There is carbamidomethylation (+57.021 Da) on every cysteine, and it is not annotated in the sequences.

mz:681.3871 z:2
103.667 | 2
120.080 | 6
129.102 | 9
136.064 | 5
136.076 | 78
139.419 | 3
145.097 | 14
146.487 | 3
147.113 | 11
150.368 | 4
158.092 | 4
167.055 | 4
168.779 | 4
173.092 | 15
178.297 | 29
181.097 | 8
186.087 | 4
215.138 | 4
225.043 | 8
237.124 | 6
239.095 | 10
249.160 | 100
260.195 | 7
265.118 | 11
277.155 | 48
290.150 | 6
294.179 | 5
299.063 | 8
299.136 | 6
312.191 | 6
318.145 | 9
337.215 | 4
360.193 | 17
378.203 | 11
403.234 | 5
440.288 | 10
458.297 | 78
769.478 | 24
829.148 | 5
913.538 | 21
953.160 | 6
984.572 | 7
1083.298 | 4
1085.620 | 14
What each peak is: 249.160 a2, 458.297 y4, 136.076 imm. Y, 277.155 b2, 769.478 y7, 913.538 y9, 360.193 b3-18, 173.092 TA internal, 145.097 TA-28 internal, 1085.620 y11, 265.118 YT internal, 147.113 y1, 378.203 b3, 440.288 y4-18, 129.102 y1-18, 984.572 y10, 260.195 y2, 237.124 YT-28 internal, 312.191 PTI internal, 294.179 PTI-18 internal, 215.138 TI internal
Putative peptide: IYTAGSPTIPTLK
ID confidence: high
Mods: none | Precursor mass error: -0.4 ppm | Explained intensity: 77% | Bonds covered: 7 of 12 | Precursor neutral mass: 1360.760 Da | Order not shown by the fragments: I1-Y2, G5-S6, P7-I9, P10-T11

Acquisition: In terms of species, the sample is from Xenopus laevis. The sample: material: egg extract replicating chromatin; fraction: band 08. The peptides result from digestion with trypsin. Analysis was carried out on Orbitrap Fusion Lumos.